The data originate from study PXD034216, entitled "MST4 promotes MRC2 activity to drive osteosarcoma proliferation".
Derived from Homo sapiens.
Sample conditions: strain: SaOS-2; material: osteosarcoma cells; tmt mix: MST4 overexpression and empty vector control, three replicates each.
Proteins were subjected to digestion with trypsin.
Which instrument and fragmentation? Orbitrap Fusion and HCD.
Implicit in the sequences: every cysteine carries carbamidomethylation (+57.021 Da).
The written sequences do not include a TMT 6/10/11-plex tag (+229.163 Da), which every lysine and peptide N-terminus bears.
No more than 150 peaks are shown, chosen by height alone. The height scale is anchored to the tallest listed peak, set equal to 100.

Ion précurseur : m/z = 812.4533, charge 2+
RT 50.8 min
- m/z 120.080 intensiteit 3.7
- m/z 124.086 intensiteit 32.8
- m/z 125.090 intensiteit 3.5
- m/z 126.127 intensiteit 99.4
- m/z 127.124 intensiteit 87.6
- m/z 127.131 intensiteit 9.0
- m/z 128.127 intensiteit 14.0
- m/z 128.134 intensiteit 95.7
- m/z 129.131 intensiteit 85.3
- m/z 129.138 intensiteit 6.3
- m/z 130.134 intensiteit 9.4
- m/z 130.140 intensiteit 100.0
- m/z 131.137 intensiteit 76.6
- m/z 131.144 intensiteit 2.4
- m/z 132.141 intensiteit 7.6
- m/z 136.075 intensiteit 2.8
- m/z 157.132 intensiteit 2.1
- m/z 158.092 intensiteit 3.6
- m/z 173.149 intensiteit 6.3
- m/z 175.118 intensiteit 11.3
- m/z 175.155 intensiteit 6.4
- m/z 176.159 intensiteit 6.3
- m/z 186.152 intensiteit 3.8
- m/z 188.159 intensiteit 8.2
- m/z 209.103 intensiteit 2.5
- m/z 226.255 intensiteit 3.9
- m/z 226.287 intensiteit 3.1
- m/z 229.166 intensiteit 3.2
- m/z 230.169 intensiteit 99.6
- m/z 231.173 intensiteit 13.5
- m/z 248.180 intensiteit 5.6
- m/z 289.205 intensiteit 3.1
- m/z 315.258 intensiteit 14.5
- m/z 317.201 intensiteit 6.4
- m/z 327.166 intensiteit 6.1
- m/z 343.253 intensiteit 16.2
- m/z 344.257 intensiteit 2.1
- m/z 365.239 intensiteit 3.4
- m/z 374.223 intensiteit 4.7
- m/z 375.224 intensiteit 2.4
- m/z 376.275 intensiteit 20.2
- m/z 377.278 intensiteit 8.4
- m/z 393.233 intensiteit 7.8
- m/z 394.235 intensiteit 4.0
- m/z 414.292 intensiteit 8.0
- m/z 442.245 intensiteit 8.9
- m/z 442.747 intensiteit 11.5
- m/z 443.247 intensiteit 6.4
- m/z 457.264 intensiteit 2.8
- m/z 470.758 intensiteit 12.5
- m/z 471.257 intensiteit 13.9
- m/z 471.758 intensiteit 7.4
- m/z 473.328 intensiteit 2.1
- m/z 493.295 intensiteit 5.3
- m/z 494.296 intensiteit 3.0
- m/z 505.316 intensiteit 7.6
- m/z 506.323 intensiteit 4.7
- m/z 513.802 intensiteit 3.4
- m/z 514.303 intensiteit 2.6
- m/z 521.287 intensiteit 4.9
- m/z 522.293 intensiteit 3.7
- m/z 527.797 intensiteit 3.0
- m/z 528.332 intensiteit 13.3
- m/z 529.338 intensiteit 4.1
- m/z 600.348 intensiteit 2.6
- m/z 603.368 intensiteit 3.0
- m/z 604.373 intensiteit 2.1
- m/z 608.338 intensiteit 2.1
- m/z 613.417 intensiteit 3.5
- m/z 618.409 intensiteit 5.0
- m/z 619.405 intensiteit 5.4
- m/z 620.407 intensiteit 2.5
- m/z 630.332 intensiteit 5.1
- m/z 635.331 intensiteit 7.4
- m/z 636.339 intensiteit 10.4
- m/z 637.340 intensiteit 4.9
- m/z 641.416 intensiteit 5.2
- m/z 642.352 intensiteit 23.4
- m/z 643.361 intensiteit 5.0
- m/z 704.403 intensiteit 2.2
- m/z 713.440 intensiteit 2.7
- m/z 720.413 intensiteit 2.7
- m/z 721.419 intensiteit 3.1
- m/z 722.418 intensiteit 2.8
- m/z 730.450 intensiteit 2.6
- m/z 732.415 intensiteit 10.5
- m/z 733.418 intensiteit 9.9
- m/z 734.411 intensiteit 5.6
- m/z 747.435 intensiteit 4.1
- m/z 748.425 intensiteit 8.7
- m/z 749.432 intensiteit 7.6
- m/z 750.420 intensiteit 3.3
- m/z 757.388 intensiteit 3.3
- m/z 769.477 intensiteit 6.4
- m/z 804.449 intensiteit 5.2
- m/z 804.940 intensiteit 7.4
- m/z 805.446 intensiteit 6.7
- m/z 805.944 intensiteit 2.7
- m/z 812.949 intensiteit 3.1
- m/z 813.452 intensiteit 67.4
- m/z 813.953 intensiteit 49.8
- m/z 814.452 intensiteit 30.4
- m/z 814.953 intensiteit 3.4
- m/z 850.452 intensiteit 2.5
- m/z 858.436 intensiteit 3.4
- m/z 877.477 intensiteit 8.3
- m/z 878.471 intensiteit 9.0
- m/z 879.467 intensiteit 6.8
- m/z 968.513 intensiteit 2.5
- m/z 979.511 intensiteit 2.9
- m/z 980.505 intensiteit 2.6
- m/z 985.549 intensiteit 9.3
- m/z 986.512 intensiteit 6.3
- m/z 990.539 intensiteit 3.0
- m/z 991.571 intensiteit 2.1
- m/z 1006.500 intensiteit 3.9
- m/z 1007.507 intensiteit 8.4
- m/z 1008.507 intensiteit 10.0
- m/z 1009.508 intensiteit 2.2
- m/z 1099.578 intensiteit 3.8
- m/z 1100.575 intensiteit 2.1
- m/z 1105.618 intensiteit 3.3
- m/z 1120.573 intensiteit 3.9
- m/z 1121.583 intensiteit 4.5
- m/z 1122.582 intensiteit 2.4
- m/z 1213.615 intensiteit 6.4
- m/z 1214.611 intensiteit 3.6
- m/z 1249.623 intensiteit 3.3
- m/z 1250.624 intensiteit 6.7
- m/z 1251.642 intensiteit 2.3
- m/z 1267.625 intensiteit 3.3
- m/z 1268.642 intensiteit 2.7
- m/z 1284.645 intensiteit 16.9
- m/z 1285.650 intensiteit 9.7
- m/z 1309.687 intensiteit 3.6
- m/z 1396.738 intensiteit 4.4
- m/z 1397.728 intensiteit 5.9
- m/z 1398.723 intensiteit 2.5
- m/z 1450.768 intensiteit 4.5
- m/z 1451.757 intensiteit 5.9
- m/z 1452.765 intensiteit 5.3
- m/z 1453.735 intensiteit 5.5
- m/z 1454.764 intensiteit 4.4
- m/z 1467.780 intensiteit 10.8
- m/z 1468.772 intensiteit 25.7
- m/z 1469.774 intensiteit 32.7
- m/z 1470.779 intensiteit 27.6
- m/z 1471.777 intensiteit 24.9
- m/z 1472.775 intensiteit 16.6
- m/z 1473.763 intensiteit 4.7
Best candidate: SGFNLEELEK, 90%
PTMs: only the fixed ones | Chemical formula: C67[13C]8H120N14[15N]2O23 | Calculated mass: 1622.8921 Da | Matched intensity: 48% | Bonds covered: 9 of 9 | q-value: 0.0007 | Neutral mass: 1622.892 Da | Order not shown by the fragments: none
Ion assignments:
y1: 376.275
y2: 505.316
y3: 618.409
y4: 747.435
b1: 317.201
b2: 374.223
b3: 521.287
b4: 635.331
b5: 748.425
b6: 877.477
b7: 1006.500
a1: 289.205
a3: 493.295
imm(F): 120.080
cleaved tag: 230.169
reporter: 126.127
reporter: 127.124
reporter: 127.131
reporter: 128.127
reporter: 128.134
reporter: 129.131
reporter: 129.138
reporter: 130.134
reporter: 130.140
reporter: 131.137
reporter: 131.144
reporter isotope: 132.141
cleaved tag isotope: 231.173
b2 isotope: 375.224
y1 isotope: 377.278
a3 isotope: 494.296
y2 isotope: 506.323
b5 isotope: 749.432